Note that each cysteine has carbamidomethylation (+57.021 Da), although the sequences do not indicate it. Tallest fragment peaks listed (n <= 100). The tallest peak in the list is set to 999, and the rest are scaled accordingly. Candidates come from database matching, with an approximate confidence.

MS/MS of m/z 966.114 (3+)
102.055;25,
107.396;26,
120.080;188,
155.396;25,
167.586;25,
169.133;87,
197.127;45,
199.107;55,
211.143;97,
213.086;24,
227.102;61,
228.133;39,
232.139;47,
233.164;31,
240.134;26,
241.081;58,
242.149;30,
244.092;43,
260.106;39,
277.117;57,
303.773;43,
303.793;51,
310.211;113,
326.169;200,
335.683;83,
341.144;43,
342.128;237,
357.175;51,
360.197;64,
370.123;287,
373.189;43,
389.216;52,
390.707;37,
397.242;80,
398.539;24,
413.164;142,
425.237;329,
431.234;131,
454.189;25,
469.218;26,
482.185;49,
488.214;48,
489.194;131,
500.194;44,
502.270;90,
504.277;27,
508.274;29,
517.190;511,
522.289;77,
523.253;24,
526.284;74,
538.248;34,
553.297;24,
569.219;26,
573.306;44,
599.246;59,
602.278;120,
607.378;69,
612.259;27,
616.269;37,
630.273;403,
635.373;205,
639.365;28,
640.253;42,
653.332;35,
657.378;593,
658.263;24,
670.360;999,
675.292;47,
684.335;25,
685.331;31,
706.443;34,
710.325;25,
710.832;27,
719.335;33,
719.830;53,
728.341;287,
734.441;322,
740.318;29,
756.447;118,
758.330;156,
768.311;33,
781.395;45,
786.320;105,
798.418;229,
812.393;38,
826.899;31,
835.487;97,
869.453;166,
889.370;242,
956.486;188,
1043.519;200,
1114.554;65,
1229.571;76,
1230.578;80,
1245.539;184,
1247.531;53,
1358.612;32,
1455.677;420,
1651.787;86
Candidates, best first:
1. [Gln->pyro-Glu]-QEEFIQMLNEPVPEDASSAQPAAAQGR (0.99)
Matched intensity: 69%
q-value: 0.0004
Precursor neutral mass: 2895.320 Da
Order not shown by the fragments: Q1-E2, L8-E10, P11-V12, G26-R27
Fragment annotation: immonium E (102.055), immonium F (120.080), internal PV-CO (169.133), internal PV (197.127), internal EP-CO (199.107), a2 (213.086), internal EP (227.102), internal LN (228.133), y2 (232.139), internal PAA (240.134), b2 (241.081), internal IQ (242.149), internal NE (244.092), internal QM (260.106), internal EF (277.117), internal EPV (326.169), y7++ (335.683), internal NEP (341.144), a3 (342.128), internal LNE (357.175), y3 (360.197), b3 (370.123), internal IQM (373.189), internal FIQ (389.216), internal PEDA (413.164), y4 (431.234), internal MLNE (488.214), a4 (489.194), internal PEDAS (500.194), y5 (502.270), b4 (517.190), internal PVPED (538.248), y6 (573.306), a5 (602.278), b5-H2O (612.259), b5 (630.273), y7-NH3 (653.332), y7 (670.360), y15-H2O++ (719.335), y15-NH3++ (719.830), y15++ (728.341), b6-H2O (740.318), b6 (758.330), y8-NH3 (781.395), y8 (798.418), y9 (869.453), b7 (889.370), y10 (956.486), y11 (1043.519), y12 (1114.554), y13 (1229.571), y13 13C (1230.578), b10 (1245.539), y14 (1358.612), y15 (1455.677), y17 (1651.787)

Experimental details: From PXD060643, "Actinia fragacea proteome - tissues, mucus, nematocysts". Source species: Actinia fragacea. Conditions of this sample: extract: SDT buffer protein extract, trypsin digest. Enzyme used for proteolysis: trypsin. Tandem mass spectra were obtained on Q Exactive HF by means of HCD fragmentation.